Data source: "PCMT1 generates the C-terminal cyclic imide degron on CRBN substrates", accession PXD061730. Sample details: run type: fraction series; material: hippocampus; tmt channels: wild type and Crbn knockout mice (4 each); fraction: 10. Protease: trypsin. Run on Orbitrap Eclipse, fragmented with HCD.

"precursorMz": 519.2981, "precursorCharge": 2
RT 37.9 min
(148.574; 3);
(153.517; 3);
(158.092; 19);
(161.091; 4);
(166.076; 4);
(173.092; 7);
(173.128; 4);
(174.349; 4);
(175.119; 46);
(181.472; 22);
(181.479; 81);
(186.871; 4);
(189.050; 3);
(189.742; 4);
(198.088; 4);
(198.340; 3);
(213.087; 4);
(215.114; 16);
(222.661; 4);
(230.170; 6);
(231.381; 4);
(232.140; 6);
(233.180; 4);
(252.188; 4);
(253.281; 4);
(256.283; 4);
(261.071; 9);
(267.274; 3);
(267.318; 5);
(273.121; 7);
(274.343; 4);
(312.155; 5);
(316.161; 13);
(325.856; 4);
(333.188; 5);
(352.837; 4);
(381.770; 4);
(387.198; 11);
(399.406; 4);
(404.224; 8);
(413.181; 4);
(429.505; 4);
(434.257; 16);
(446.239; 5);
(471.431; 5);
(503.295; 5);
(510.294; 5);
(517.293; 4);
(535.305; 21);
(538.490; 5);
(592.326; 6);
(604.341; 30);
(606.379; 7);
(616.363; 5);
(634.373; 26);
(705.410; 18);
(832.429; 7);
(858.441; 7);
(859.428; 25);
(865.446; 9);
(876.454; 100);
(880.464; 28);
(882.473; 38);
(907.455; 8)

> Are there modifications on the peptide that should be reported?
Yes, list a TMTpro tag on the N-terminus.

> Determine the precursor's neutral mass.
Computed: 1036.582 Da. Method: (m/z − 1.00728) × 2.

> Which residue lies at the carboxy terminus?
Arginine, written R.

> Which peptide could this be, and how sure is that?
1) (tmtpro)-ETVATGR	0.99

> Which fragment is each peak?
175.119 (y1) | 604.341 (y6) | 634.373 (b3) | 535.305 (b2) | 158.092 (y1-17) | 705.410 (b4) | 434.257 (b1) | 215.114 (y2-17) | 316.161 (y3-17) | 387.198 (y4-17) | 404.224 (y4) | 606.379 (a3) | 232.140 (y2) | 503.295 (y5) | 616.363 (b3-18) | 333.188 (y3) | 510.294 (parent-18^2) | 517.293 (b2-18)

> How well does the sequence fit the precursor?
Calc. m/z 519.2992, error -2.0 ppm.

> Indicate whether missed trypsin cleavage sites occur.
There are none.

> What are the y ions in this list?
y1, y2, y3, y4, y5 and y6.

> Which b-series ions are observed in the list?
b1, b2, b3 and b4.